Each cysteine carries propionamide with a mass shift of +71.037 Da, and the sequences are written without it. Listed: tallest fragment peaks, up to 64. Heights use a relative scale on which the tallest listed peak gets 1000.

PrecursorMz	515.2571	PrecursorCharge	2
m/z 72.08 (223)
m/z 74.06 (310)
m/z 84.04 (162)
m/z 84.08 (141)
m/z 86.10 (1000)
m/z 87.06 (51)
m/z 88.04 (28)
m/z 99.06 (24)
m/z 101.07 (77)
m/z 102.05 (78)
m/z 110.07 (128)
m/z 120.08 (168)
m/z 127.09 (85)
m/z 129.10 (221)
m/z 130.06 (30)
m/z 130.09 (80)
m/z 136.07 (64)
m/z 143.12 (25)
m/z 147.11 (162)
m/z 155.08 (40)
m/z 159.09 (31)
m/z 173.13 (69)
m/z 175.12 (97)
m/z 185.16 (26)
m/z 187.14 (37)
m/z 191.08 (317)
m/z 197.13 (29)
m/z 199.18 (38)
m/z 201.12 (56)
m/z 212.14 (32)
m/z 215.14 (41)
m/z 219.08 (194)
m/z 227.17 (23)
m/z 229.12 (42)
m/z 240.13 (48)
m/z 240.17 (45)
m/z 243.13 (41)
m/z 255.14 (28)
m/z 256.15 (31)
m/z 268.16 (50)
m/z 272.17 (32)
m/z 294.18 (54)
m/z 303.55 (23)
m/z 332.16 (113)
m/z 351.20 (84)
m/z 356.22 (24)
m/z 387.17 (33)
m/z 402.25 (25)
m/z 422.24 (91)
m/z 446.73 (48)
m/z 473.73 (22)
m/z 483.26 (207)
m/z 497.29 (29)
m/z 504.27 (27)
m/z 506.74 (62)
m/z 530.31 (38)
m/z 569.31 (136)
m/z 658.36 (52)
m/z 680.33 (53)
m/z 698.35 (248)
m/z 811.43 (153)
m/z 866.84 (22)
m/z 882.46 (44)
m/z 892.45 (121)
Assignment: M[+15.9949]AIEFAGFK, probability 99%
Elemental formula: C48H72N10O13S
Theoretical neutral mass: 1028.5001 Da
Share of listed intensity explained: 64%
Bonds covered: 8 of 8
Organism: Bos taurus
Measured neutral mass: 1028.500 Da
Residues whose order the peaks leave open: none
Annotated peaks:
imm E-H2O	84.04
imm K-NH3	84.08
imm L/I	86.10
imm E	102.05
imm F	120.08
y1-H2O	129.10
y1-NH3	130.09
y1	147.11
b2-CH4SO	155.08
a2	191.08
internal IE-CO	215.14
b2	219.08
internal IE	243.13
b3-CH4SO	268.16
y2	294.18
b3	332.16
y3	351.20
y4	422.24
p-CH4SO++	483.26
p-NH3++	506.74
y5	569.31
y6-H2O	680.33
y6	698.35
y7	811.43
y8	882.46

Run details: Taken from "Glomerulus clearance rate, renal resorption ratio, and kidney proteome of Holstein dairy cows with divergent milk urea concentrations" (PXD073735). The sample material stems from Bos taurus. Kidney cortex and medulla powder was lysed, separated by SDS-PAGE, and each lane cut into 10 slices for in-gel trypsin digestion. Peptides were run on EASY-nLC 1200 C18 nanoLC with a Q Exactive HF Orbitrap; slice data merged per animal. The sample: strain: German Holstein; material: kidney cortex and medulla; medium: total mixed ration, 15% crude protein. Protein digestion was performed with trypsin. The data come from Q Exactive HF.